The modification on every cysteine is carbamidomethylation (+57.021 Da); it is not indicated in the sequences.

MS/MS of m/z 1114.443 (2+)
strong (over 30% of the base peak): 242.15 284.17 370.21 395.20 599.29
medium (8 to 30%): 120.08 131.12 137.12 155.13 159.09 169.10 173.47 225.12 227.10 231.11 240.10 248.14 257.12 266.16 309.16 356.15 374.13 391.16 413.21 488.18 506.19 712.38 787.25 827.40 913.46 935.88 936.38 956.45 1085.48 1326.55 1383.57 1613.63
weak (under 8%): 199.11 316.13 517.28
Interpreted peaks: {"155.13": "y1 +K(+8)", "284.17": "y2 +E", "413.21": "y3 +E", "599.29": "y4 +W", "712.38": "y5 +I", "827.40": "y6 +D", "956.45": "y7 +E", "1085.48": "y8 +E", "242.15": "b2 +IQ", "370.21": "b3 +Q", "517.28": "b4 +F", "137.12": "y1-H2O", "266.16": "y2-H2O", "395.20": "y3-H2O", "1326.55": "y11-H3PO4", "1383.57": "y12-H3PO4", "1613.63": "y14-H3PO4", "225.12": "b2-NH3", "257.12": "internal QQ", "316.13": "internal WE", "391.16": "internal QFD", "506.19": "internal QFDD", "120.08": "immonium F", "159.09": "immonium W"}
Assignment: IQQFDDGGS(ph)DEEDIWEEK(+8), firm, 99%
Mods: phosphorylation on S9 and a heavy SILAC label on K18
Molecular formula: C85[13C]6H131N20[15N]2O41P
Cleavages seen: 11 of 17
Protein: Serine/threonine-protein phosphatase 6 regulatory subunit 3 (PPP6R3, Q5H9R7)
Residues: 609-626
Organism: Homo sapiens
Order not shown by the fragments: I1-Q2, D5-D10

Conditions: Source organism: Homo sapiens. The mass spectrometer used for acquisition was Orbitrap Fusion.